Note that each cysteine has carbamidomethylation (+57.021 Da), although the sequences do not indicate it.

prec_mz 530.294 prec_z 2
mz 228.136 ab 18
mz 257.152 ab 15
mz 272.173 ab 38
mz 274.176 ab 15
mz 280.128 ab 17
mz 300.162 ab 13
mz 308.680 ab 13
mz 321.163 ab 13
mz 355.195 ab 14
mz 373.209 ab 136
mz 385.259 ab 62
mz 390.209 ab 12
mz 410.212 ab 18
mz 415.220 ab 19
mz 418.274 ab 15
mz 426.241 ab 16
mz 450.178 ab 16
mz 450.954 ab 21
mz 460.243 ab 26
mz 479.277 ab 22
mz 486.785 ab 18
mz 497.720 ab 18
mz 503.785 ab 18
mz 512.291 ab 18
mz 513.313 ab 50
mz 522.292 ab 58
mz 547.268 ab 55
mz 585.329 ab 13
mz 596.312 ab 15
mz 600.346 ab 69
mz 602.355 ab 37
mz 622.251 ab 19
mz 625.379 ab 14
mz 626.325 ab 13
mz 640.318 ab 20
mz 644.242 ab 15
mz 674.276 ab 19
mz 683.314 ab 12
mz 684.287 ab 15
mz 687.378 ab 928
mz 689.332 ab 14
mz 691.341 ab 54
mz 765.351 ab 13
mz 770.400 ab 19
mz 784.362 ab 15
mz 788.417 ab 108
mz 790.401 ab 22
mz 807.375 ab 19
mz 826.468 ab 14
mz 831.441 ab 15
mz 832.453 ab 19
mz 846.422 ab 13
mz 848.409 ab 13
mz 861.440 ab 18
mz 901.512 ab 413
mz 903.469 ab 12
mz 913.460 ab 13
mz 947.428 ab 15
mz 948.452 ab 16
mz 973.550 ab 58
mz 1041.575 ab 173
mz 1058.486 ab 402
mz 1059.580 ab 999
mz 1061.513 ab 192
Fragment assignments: y2 +PR 272.17, y3 +L 385.26, y4 +Q 513.31, y5 +S 600.35, y6 +S 687.38, y7 +K[hydroxyisobutyryl] 901.51, y8 2+ +A 486.79, b3 +SAK[hydroxyisobutyryl] 373.21, b4 +S 460.24, b5 +S 547.27, b7 +QL 788.42, b3-H2O 355.20, b7-H2O 770.40, parent 1059.58
ID: SAK[hydroxyisobutyryl]SSQLPR - 90%
Calculated mass: 1058.5720 Da; From protein: Keratin, type II cytoskeletal 7 (Krt7, Q9DCV7); Residues: 125-133; Neutral mass: 1058.573 Da

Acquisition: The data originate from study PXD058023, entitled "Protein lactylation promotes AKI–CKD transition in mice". This sample is of Mus musculus origin. Conditions of this sample: material: kidney. Digest: trypsin. Spectrometer: timsTOF Pro. Processing: isotope clusters collapsed and converted to charge 1; other peaks left as measured.